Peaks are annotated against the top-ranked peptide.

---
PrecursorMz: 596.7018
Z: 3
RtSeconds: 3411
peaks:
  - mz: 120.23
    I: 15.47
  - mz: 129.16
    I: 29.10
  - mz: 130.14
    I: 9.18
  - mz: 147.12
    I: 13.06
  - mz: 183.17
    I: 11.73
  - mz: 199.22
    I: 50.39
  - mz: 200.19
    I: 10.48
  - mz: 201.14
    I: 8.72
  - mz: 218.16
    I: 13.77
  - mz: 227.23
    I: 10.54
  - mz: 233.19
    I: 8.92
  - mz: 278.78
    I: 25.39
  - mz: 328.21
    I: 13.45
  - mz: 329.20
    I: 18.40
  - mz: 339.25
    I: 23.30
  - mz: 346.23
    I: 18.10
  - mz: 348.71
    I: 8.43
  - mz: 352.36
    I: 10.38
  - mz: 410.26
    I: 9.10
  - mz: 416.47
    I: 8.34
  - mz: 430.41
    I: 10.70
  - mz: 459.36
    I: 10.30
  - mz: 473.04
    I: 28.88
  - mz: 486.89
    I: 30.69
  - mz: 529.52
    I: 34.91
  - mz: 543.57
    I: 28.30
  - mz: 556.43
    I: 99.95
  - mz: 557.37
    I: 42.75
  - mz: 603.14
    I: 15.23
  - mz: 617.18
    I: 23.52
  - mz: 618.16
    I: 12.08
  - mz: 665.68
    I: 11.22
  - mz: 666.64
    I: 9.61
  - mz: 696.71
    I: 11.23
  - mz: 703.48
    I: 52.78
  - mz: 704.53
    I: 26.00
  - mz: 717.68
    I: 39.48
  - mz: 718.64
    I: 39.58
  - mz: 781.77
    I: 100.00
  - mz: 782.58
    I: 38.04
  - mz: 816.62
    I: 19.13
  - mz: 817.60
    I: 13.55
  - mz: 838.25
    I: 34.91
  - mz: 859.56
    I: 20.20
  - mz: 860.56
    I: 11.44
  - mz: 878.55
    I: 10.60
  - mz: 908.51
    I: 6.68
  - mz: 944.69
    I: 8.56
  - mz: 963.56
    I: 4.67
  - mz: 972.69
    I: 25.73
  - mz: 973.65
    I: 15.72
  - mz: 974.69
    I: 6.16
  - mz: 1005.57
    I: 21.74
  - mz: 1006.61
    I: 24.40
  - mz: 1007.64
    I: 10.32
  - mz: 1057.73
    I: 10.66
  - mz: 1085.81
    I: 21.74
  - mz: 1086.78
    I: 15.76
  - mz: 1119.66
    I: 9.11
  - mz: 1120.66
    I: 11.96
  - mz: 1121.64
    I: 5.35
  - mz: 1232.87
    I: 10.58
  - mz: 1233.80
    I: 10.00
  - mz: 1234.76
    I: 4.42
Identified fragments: 147.12 [y1 +K], 218.16 [y2 +A], 346.23 [y3 +Q], 459.36 [y4 +I], 556.43 [y5 +P], 278.78 [y5++], 703.48 [y6 +F], 352.36 [y6++], 816.62 [y7 +L], 963.56 [y8 +F], 717.68 [y13++], 781.77 [y14++ +K], 838.25 [y15++ +L], 227.23 [b2 +LL], 972.69 [b9], 486.89 [b9++], 1085.81 [b10 +L], 543.57 [b10++], 1232.87 [b11 +F], 617.18 [b11++], 665.68 [b12++ +P], 129.16 [y1-H2O], 199.22 [a2], 120.23 [imm(F)], 557.37 [y5 13C], 704.53 [y6 13C], 973.65 [b9 13C], 1086.78 [b10 13C], 1233.80 [b11 13C]
Putative peptide: LLKGRGVTFLFPIQAK - confident
Mods: none | Elemental formula: C86H142N22O19 | Calculated mass: 1787.0822 Da | Explained intensity: 62% | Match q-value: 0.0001 | Organism: Homo sapiens | Order taken from the database: G4-T8

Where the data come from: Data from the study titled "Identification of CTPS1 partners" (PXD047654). Sample: Homo sapiens. Sample details: strain: HEK293T; material: cells; extract: GFP-Trap immunoprecipitate, on-bead tryptic digest. Enzyme used for proteolysis: trypsin. MS2 spectra: HCD, acquired on Orbitrap Fusion. Fragment tolerance: 0.5 m/z.